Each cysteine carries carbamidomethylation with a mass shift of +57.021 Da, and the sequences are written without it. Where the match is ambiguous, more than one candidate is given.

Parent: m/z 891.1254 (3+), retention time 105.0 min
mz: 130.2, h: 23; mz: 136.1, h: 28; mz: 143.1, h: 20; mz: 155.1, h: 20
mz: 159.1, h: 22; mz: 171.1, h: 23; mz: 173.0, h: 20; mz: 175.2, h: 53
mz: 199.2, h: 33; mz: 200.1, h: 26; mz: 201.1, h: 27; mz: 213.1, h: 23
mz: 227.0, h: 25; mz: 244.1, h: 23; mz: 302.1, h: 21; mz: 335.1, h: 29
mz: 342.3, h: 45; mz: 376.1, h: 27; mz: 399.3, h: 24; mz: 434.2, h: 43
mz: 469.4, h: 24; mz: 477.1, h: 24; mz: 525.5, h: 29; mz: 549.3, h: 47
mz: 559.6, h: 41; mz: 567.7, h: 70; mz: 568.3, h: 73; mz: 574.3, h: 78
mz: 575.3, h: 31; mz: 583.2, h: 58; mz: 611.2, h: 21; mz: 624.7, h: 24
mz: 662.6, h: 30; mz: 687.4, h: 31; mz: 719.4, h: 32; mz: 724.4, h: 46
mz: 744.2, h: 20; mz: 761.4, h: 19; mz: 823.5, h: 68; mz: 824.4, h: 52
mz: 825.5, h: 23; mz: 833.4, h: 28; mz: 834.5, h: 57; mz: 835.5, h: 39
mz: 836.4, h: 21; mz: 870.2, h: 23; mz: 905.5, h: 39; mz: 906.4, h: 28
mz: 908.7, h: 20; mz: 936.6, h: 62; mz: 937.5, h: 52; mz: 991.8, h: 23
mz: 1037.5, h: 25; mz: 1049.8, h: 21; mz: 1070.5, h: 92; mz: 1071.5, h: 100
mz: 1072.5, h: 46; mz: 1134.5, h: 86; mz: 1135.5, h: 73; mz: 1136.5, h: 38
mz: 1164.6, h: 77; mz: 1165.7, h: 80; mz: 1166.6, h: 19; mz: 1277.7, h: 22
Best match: ELRPDLVLLDLM[+15.9949]LPGM[+15.9949]NGIDVCR [almost certain]
Modified residues: oxidation on M12 and oxidation on M16 | Elemental formula: C114H195N31O36S3 | Precursor error: +0.0 ppm | Matched intensity: 32% | Bonds covered: 17 of 22 | Precursor neutral mass: 2670.354 Da | Residues whose order the peaks leave open: E1-R3, P4-D5, G15-M16, G18-I19
Peak identities:
mz,ion
175.2,y1
335.1,y2
434.2,y3
549.3,y4
719.4,y6
833.4,y7
1037.5,y9
1134.5,y10
624.7,y11++
399.3,b3
611.2,b5
724.4,b6
823.5,b7
936.6,b8
525.5,b9++
1164.6,b10
1277.7,b11
1135.5,y10 iso1

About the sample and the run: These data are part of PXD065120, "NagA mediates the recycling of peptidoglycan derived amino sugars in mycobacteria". Taxon: Mycolicibacterium smegmatis. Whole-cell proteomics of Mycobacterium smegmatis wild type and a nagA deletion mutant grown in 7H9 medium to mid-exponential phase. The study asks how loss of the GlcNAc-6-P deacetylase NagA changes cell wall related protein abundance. Recorded for this sample: material: whole cells; medium: Middlebrook 7H9; time: mid-exponential phase (OD600 0.8); genotype: nagA deletion mutant. Proteins were digested with trypsin. Source instrument: Orbitrap Fusion. Low-resolution MS/MS; allow 0.5 m/z on fragment masses.